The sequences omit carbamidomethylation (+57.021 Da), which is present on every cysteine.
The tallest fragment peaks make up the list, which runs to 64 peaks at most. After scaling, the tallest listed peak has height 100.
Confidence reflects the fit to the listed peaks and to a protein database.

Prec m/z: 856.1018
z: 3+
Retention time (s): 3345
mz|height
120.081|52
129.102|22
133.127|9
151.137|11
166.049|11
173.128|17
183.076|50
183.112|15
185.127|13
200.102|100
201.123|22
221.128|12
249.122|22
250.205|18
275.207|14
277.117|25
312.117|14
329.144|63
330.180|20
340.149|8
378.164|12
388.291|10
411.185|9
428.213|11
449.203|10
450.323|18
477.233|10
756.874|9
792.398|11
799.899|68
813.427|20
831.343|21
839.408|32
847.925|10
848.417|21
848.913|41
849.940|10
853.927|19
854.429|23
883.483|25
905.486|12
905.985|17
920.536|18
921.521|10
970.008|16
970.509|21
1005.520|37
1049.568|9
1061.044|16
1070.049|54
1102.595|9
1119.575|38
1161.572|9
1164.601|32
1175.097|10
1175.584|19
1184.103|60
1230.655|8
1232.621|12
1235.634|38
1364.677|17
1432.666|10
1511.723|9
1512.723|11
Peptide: AQEVEAELLESHQEETNQLLKK
ID confidence: secure, 99%
Alternative assignments: none close
Mods: none; Molecular formula: C109H180N30O41; Calculated monoisotopic mass: 2565.2922 Da; Precursor error: -3.4 ppm; Explained intensity: 44%; Cleavages seen: 11 of 21; Protein match: Golgin subfamily A member 4 (GOLGA4, Q13439); Position in protein: 2023-2044
Interpreted peaks:
129.102 → y1-H2O
183.076 → b2-NH3
200.102 → b2
275.207 → y2
312.117 → b3-NH3
329.144 → b3
388.291 → y3
411.185 → b4-NH3
428.213 → b4
792.398 → y13^2
905.486 → y15^2
905.985 → y15^2 isotope
970.008 → y16^2
970.509 → y16^2 isotope
1005.520 → y17^2
1061.044 → y18-H2O^2
1070.049 → y18^2
1102.595 → y9
1119.575 → y19^2
1175.097 → y20-H2O^2
1175.584 → y20-NH3^2
1184.103 → y20^2
1230.655 → y10

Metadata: The sample under study is from Homo sapiens. Experimental condition: extract: whole proteome; method: triplex SILAC (light/medium/heavy), basic reversed-phase fractionation, Q Exactive; silac mix: light lenalidomide 1 uM, medium lenalidomide 10 uM, heavy DMSO; fraction: 15. The protease here was trypsin. The spectra were recorded with HCD fragmentation.